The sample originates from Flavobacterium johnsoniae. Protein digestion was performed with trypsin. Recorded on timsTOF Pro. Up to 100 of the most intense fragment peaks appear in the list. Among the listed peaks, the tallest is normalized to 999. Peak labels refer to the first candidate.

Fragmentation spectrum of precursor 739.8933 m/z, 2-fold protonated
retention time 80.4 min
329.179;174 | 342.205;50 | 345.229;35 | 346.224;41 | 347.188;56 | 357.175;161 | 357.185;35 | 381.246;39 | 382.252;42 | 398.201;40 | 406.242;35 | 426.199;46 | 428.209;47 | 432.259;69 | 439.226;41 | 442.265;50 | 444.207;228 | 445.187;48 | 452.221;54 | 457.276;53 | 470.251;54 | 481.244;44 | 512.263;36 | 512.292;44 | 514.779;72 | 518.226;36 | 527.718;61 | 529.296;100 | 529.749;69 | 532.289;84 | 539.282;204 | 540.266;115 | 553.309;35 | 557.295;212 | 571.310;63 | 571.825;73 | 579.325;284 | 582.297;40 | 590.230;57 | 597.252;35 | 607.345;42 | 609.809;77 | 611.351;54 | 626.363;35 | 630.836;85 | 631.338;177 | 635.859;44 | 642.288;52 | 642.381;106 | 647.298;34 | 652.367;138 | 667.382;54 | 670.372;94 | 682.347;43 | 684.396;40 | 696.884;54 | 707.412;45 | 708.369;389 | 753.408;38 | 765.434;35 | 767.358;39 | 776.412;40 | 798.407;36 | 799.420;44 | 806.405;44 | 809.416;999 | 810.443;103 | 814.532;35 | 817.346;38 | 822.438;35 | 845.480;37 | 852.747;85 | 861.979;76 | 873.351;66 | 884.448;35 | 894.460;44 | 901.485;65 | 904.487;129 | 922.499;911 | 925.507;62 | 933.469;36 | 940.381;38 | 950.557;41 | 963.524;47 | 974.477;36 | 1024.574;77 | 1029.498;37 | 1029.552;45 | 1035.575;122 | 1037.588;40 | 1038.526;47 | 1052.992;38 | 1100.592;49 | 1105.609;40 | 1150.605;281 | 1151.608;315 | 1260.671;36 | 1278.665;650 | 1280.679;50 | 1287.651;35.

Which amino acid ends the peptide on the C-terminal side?
Residue: arginine (R).

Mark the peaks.
| m/z | ion |
|---|---|
| 345.23 | y3 |
| 432.26 | y4 |
| 579.33 | y5 |
| 708.37 | y6 |
| 809.42 | y7 |
| 922.50 | y8 |
| 1035.58 | y9 |
| 1150.61 | y10 |
| 1278.67 | y11 |
| 329.18 | b3 |
| 444.21 | b4 |
| 557.30 | b5 |
| 670.37 | b6 |
| 904.49 | y8-18 |
| 1260.67 | y11-18 |
| 630.84 | y11-18(2+) |
| 426.20 | b4-18 |
| 539.28 | b5-18 |
| 540.27 | b5-17 |
| 652.37 | b6-18 |
| 753.41 | b7-18 |
| 1287.65 | b12-17 |
| 529.30 | a5 |
| 642.38 | a6 |
| 342.21 | DLL internal |
| 357.18 | IQD internal |
| 1151.61 | y10 13C |

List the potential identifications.
SIQDLLTEFSAVR - 0.99

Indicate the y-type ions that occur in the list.
y3, y4, y5, y6, y7, y8, y9, y10 and y11.

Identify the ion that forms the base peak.
m/z 809.416 represents y7, namely the last 7 residues (TEFSAVR), charge 1+.

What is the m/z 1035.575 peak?
The identity of the m/z 1035.575 peak is y9: the last 9 residues (LLTEFSAVR), charge 1+.

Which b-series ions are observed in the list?
b3, b4, b5 and b6.